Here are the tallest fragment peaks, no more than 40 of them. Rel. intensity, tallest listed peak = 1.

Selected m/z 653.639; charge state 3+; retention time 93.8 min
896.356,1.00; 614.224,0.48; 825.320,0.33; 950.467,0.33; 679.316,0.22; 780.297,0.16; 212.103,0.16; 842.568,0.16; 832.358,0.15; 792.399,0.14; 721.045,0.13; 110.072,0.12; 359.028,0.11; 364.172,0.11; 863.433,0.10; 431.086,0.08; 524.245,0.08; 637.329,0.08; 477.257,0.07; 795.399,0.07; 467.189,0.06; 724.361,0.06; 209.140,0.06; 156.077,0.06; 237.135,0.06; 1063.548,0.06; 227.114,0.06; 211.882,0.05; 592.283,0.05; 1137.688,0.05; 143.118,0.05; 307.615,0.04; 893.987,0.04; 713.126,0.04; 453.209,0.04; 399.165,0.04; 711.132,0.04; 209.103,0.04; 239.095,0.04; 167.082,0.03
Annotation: y(1) +H (156.077) | y(2) +A (227.114) | y(3) +H (364.172) | y(4) +L (477.257) | y(5) +D (592.283) | y(6) +S (679.316) | y(7) +L (792.399) | y(8) +A (863.433) | y(9) +S (950.467) | y(10) +L (1063.548) | b(2) +HV (237.135) | b(4) +DD (467.189) | b(5) +M(+15.99) (614.224) | b(5)^2+ (307.615) | b(7) +PN (825.320) | b(8) +A (896.356) | y(2)-H2O (209.103) | b(8)-CH4SO (832.358) | a(2) (209.140) | int. PN (212.103) | int. SDLH (453.209) | immonium H (110.072)
Plausible peptides:
* HVDDM(+15.99)PNALSALSDLHAH (confidence 0.99)
Elemental formula: C82H127N25O29S
Calculated mass: 1957.8952 Da
Intensity explained: 74%
Bonds covered: 14 of 17
Protein match: Hemoglobin subunit alpha (HBA1, P69905)
Residues: 73-90
Precursor neutral mass: 1957.895 Da

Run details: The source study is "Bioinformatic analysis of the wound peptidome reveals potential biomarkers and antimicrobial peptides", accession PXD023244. Organism of origin: Homo sapiens. Sample details: material: wound fluid; method: Q Exactive HF-X, label free, data-dependent acquisition. There was no protease digestion in this experiment.